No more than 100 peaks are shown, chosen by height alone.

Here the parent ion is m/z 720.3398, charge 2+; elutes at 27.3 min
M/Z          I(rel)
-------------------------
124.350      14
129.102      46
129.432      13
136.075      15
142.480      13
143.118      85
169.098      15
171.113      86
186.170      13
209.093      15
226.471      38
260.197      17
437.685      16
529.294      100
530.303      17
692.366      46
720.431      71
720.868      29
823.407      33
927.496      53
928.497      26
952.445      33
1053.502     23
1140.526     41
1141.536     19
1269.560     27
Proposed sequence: AVESTEMYPGDIK, 99%
Mods: none
Molecular formula: C62H98N14O23S
Monoisotopic mass: 1438.6650 Da
Precursor mass error: +0.0 ppm
Share of listed intensity explained: 63%
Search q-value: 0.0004
Measured neutral mass: 1438.665 Da
Residues the ladder does not order: A1-V2, P9-D11, I12-K13
Fragment matches: 129.102 [y1-H2O], 136.075 [immonium Y], 143.118 [a2], 171.113 [b2], 260.197 [y2], 529.294 [y5], 692.366 [y6], 823.407 [y7], 952.445 [y8], 1053.502 [y9], 1140.526 [y10], 1141.536 [y10 M+1], 1269.560 [y11]

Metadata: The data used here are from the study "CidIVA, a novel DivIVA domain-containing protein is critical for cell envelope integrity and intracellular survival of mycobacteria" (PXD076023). The study examines the function of DivIVA-domain proteins of Mycobacterium smegmatis, here the interaction partners of Msm5083 in lipid biogenesis. Anti-FLAG immunoprecipitates from a strain expressing 3XFLAG-tagged Msm5083 and from a control strain carrying the empty 3XFLAG vector, both grown 12 h, were compared in four biological replicates each. The sample: organism: Mycobacterium smegmatis; material: cell lysate immunoprecipitate; treatment: anti-FLAG pull-down; time: 12 h growth. The proteins had been digested by trypsin. Instrument: orbitrap, HCD.